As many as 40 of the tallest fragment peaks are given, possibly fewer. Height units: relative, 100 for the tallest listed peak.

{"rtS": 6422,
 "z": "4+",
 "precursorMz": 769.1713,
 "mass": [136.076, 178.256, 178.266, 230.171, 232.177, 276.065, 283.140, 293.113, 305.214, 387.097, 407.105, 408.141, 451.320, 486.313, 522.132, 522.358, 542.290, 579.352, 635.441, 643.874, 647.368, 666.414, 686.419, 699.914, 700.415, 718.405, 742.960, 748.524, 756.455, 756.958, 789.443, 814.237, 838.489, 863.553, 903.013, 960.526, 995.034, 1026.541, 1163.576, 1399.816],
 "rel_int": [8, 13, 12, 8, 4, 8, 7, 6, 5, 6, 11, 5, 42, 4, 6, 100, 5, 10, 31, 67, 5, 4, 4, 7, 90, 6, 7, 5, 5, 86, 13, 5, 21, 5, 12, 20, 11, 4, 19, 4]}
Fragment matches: 451.320 (y1), 522.358 (y2), 635.441 (y3), 748.524 (y4), 863.553 (y5), 486.313 (b3^2), 579.352 (b4^2), 643.874 (b5^2), 1399.816 (b6), 700.415 (b6^2), 756.958 (b7^2), 838.489 (b8^2), 903.013 (b9^2), 960.526 (b10^2), 1163.576 (b13^2), 276.065 (internal-DC[Carbamidomethyl]), 293.113 (internal-YE), 407.105 (internal-DC[Carbamidomethyl]M), 408.141 (internal-YED), 522.132 (internal-DC[Carbamidomethyl]MD), 136.076 (immonium Y), 305.214 (whole tag)
Best match: [TMTpro]-AK[TMTpro]YWELIYEDC[Carbamidomethyl]MDLIAK[TMTpro]
Est. probability: 0.99
Other possibilities: n/a
Modifications: a TMTpro tag on the N-terminus, a TMTpro tag on K2, carbamidomethylation on C11 and a TMTpro tag on K17
Precursor error: +2.4 ppm
Intensity explained: 82%
Bonds covered: 13 of 16
Protein match: Citrate synthase, mitochondrial (Cs, Q9CZU6)
Organism: Mus musculus

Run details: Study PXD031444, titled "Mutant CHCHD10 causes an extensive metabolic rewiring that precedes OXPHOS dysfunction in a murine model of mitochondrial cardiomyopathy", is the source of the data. The origin of the sample is Mus musculus. Sample details: material: heart. Proteins were proteolysed with trypsin. Measured on Orbitrap Fusion Lumos (HCD).